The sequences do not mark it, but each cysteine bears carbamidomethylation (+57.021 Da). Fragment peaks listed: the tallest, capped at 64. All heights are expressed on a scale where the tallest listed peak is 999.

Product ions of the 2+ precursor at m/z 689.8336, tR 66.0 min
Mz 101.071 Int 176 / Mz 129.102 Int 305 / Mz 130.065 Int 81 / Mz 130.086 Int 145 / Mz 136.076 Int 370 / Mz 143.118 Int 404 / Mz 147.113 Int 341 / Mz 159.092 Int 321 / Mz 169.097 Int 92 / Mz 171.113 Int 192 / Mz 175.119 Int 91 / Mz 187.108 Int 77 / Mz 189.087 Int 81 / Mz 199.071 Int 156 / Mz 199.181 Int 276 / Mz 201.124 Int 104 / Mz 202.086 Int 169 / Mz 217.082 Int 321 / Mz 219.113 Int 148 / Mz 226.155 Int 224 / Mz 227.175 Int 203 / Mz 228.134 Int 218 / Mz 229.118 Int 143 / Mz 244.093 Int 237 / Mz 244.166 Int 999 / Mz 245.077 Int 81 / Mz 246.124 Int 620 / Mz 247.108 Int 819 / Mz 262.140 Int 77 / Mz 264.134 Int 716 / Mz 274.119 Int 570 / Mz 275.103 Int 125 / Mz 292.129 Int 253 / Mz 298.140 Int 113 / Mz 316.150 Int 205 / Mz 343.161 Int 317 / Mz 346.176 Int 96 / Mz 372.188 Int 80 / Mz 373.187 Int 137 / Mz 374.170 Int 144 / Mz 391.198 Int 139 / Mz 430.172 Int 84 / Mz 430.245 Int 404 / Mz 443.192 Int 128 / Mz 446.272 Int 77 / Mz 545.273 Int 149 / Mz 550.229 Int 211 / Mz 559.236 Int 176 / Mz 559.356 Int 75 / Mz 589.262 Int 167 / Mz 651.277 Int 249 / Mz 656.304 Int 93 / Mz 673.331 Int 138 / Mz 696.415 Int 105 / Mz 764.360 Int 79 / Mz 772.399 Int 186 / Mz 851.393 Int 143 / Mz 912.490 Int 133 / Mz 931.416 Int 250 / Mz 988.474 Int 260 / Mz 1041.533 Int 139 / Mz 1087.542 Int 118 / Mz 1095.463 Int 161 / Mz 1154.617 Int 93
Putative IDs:
#1 GLIDESLTCQDK, probable, 90%
PTMs: only the fixed ones; Elemental formula: C56H95N15O23S; Calculated monoisotopic mass: 1377.6446 Da; Precursor error: +5.8 ppm; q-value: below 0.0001; Precursor neutral mass: 1377.653 Da; Stretches of unproven order: G1-L2, D4-E5, C9-Q10
Identified fragments: 101.071 (Imm-Q), 129.102 (y1-H2O), 130.086 (y1-NH3), 143.118 (a2), 147.113 (y1), 171.113 (b2), 262.140 (y2), 372.188 (y3-H2O), 374.170 (y6-NH3++), 550.229 (y4), 651.277 (y5), 764.360 (y6), 851.393 (y7), 1095.463 (y9)
Looks chimeric with: QYVSEVQDWPK, 2+, precursor 689.84. Ions: 244.166 (y2), 292.129 (b2), 391.198 (b3), 430.245 (y3), 545.273 (y4), 673.331 (y5), 772.399 (y6), 988.474 (y8), 1087.542 (y9)

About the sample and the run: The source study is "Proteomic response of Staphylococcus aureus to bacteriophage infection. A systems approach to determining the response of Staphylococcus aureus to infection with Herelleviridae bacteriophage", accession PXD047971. The sample analysed here came from Staphylococcus aureus. Sample conditions: strain: SA191REV (sequence type 239); material: cells; medium: LB. enzyme=trypsin. Spectrometer: Q Exactive HF.